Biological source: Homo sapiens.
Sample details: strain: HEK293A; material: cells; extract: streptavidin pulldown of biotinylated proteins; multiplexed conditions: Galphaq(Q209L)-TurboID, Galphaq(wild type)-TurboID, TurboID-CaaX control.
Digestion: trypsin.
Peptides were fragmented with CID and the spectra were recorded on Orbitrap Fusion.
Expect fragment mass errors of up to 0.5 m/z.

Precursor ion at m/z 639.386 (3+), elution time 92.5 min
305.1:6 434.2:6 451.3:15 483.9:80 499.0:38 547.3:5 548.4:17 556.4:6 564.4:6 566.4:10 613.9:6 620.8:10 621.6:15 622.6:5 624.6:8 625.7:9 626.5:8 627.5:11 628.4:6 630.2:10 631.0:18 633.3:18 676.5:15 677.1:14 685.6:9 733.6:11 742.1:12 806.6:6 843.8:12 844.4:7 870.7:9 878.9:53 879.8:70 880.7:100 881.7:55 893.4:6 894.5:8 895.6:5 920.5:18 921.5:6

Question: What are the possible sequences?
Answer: [TMTpro]-EIEEDK[TMTpro]LK[TMTpro] - 99%

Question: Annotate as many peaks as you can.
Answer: [(451.3, "y1"), (499.0, "y3²⁺"), (556.4, "y4²⁺"), (564.4, "y2"), (620.8, "y5²⁺"), (676.5, "b3"), (677.1, "b6²⁺"), (685.6, "y6²⁺"), (733.6, "b7²⁺"), (742.1, "y7²⁺"), (920.5, "b5"), (921.5, "b5 13C")]

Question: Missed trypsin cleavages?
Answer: 1 found, after K6.

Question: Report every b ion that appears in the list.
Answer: b3, b5, b6 and b7.